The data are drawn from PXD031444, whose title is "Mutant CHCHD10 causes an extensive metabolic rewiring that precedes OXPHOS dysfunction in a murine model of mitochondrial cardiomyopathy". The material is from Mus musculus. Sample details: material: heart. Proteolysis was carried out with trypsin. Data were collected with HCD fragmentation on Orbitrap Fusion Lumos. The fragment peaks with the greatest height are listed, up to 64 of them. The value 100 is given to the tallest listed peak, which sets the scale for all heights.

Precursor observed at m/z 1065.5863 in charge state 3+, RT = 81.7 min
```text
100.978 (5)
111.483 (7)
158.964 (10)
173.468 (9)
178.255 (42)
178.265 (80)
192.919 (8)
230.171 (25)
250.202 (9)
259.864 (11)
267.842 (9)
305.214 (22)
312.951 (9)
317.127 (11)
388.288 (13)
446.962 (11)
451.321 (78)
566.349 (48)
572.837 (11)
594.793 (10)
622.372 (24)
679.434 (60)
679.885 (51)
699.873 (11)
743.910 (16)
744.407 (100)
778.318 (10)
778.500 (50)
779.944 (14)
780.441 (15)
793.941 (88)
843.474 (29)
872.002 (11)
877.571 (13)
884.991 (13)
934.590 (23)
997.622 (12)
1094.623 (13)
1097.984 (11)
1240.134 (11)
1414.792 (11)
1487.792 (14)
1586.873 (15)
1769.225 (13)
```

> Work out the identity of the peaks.
451.321 y1, 566.349 y2, 679.434 y3, 778.500 y4, 877.571 y5, 934.590 y6, 1094.623 y7, 572.837 b4++, 622.372 b5++, 679.885 b6++, 1487.792 b7, 744.407 b7++, 1586.873 b8, 793.941 b8++, 843.474 b9++, 884.991 b10-H2O++, 317.127 C[Carbamidomethyl]GV internal, 305.214 whole tag

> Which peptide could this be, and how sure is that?
[TMTpro]-EK[TMTpro]MFVDEVVTGQEC[Carbamidomethyl]GVVLDK[TMTpro], 99%

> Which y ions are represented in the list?
y1, y2, y3, y4, y5, y6 and y7.

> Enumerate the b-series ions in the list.
b4, b5, b6, b7, b8 and b9.

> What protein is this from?
Alanine--tRNA ligase, cytoplasmic (Aars1, Q8BGQ7), residues 512 to 531.